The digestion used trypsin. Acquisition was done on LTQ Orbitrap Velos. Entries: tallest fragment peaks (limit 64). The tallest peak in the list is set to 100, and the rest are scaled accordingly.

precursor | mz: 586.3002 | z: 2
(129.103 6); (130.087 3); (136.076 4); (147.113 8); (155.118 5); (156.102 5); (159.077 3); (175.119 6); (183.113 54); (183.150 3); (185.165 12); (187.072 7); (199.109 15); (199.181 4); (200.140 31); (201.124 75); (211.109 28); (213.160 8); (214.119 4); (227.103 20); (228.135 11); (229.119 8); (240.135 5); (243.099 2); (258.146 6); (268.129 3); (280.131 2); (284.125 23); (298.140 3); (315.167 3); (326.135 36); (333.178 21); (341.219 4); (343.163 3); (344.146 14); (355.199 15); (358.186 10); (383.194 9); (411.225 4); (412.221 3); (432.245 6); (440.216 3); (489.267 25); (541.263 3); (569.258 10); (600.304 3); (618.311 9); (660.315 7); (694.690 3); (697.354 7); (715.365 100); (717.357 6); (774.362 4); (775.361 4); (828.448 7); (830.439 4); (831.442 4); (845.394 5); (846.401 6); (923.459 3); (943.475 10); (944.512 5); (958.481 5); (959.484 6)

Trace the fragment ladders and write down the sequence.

The precursor is at m/z 586.3002, its charge is 2+, and its neutral mass is 1170.586 Da.

y ions read from the C-terminal end; the starting point is water plus a proton (19.018):
y1 147.113: +128.095 = K
y(n) 333.178: +186.065 = possibly W, or A + D, or E + G
y(n) 432.245: +99.067 = V
y(n) 489.267: +57.022 = G
y(n) 618.311: +129.044 = E
y(n) 715.365: +97.054 = P
y(n) 828.448: +113.083 = L/I
y(n) 943.475: +115.027 = D
MH+ minus the last y ion: 228.12 = possibly D + L/I, or E + V

b ladder (N-terminus first), start = proton (1.007):
b2 229.119: +228.112 = possibly D + L/I, or E + V, or M + P
b3 344.146: +115.027 = D

From these steps alone: [228.112 Da]DLPEGV[186.065 Da]K. Each L may be isoleucine.

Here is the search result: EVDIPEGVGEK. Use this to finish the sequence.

228.112 Da is EV, whose residues add up to 228.111.
186.065 Da is GE, whose residues add up to 186.064.
Calculated mass 1170.577 Da; observed 1170.586 Da.

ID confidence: 99%
Peak assignments: y1+ (147.113), y3+ (333.178), y4+ (432.245), y5+ (489.267), y6+ (618.311), y7+ (715.365), y7++ (358.186), y8+ (828.448), y9+ (943.475), b2+ (229.119), b3+ (344.146), y1-H2O+ (129.103), y1-NH3+ (130.087), y2-H2O+ (258.146), y3-H2O+ (315.167), y6-H2O+ (600.304), y7-H2O+ (697.354), b2-H2O+ (211.109), b3-H2O+ (326.135), a2+ (201.124), int. EG-CO (159.077), int. EG (187.072), int. PE-CO (199.109), int. GVG (214.119), int. PE (227.103), int. PEG (284.125), int. EGVG (343.163), int. PEGV (383.194), int. PEGVG (440.216), int. PEGVGE (569.258)